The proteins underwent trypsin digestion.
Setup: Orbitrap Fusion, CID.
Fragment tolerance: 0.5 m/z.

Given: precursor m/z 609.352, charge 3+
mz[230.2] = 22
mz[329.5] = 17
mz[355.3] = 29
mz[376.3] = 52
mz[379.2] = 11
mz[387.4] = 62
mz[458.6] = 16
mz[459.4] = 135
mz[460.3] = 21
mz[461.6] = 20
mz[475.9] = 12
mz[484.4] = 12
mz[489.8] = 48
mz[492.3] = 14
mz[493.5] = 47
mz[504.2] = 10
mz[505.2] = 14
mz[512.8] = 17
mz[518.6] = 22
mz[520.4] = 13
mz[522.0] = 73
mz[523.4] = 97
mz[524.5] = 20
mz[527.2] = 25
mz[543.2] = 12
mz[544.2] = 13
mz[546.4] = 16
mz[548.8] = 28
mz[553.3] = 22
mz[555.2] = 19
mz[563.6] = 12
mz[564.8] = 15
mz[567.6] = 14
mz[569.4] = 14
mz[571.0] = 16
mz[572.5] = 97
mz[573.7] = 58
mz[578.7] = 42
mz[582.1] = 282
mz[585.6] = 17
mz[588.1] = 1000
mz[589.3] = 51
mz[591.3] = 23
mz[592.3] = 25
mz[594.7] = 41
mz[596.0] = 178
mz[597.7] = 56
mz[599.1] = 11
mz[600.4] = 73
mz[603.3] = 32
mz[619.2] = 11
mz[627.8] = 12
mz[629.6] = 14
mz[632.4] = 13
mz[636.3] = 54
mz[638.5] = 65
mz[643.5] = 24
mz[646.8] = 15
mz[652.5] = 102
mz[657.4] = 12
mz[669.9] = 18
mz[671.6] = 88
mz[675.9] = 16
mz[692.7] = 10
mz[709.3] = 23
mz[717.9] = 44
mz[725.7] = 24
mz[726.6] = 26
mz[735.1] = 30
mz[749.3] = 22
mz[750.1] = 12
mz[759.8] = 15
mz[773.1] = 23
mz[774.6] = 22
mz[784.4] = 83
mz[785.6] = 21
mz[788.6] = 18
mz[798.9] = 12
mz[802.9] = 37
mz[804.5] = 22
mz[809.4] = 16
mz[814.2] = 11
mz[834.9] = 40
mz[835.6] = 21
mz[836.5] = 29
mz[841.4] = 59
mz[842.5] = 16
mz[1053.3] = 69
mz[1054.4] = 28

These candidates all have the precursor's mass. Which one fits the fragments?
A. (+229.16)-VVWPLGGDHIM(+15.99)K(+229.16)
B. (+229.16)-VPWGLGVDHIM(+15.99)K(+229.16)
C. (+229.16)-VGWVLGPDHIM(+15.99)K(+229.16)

It is C, (+229.16)-VGWVLGPDHIM(+15.99)K(+229.16).

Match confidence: very strong, 99%
Peak assignments: y1 = 376.3; y6++ = 493.5; y7++ = 522.0; y2 = 523.4; y2 M+1 = 524.5; b3 = 572.5; b9++ = 596.0; y3 = 636.3; b10++ = 652.5; b4 = 671.6; b5 = 784.4; b5 M+1 = 785.6; b6 = 841.4; b6 M+1 = 842.5